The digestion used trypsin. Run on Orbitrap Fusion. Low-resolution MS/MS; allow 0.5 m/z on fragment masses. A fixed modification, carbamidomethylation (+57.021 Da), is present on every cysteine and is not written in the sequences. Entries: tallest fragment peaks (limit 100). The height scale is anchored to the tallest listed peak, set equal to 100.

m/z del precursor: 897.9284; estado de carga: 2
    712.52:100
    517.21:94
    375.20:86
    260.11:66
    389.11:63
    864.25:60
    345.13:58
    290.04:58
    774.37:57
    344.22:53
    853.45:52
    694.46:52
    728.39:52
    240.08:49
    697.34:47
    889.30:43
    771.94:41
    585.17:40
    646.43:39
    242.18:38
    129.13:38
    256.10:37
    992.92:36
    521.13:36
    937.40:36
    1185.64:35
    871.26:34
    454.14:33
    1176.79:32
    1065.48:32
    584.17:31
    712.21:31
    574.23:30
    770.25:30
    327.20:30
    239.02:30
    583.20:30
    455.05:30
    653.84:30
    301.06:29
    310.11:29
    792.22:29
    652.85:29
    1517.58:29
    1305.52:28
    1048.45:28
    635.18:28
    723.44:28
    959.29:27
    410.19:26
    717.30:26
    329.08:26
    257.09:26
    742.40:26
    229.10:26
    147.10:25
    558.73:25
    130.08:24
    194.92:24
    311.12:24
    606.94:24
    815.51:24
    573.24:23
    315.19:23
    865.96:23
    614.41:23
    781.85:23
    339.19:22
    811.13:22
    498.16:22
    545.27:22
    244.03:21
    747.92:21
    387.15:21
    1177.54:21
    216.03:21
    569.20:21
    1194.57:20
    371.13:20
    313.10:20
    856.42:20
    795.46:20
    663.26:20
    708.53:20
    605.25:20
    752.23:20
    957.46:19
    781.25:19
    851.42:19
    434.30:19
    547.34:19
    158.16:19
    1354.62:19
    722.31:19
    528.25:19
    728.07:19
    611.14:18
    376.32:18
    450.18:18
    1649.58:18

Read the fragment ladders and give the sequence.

Neutral mass 1793.842 Da (precursor m/z 897.9284, 2+).

y ions in order from the C-terminus, measured from water plus a proton (19.018):
y1 147.10: +128.08 = K/Q
y2 260.11: +113.01 = L/I
y3 375.20: +115.09 = D
y ion 774.37: +399.17 = an open gap
y ion 937.40: +163.03 = Y
y ion 1065.48: +128.08 = K/Q
y ion 1194.57: +129.09 = E
From the end of the y ladder to the whole peptide (MH+): 600.28 = an open gap

b series from the N-terminal end, starting value H+ (1.007):
b2 257.09: +256.08 = perhaps K/Q + K/Q
b3 344.22: +87.13 = S

b 344.22 plus y 1194.57 differs from the neutral mass plus two protons by 257.07 = a gap (could be A + W, or C(+57.02) + P, or E + K/Q, or R + T, in either order)

What the steps support is <gap 256.08>S<gap 257.07>E(K/Q)Y<gap 399.17>DL(K/Q); they leave the rest open. L = Leu or Ile.

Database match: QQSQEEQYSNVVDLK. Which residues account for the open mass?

QQ accounts for the 256.08 gap (calc. 256.117).
QE accounts for the 257.07 gap (calc. 257.101).
SNVV accounts for the 399.17 gap (calc. 399.212).
The peptide's calculated mass is 1793.843 Da.

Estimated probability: 0.99
Peak identities:
129.13	y(1)-18
147.10	y(1)
229.10	a(2)
239.02	b(2)-18
240.08	b(2)-17
242.18	y(2)-18
257.09	b(2)
260.11	y(2)
344.22	b(3)
375.20	y(3)
376.32	y(3) 13C
454.14	b(4)-18
573.24	y(5) or a(5)
583.20	b(5)-18
584.17	b(5)-17
712.21	b(6)-18
774.37	y(7)
937.40	y(8)
1048.45	y(9)-17
1065.48	y(9)
1194.57	y(10)
1517.58	b(13)-18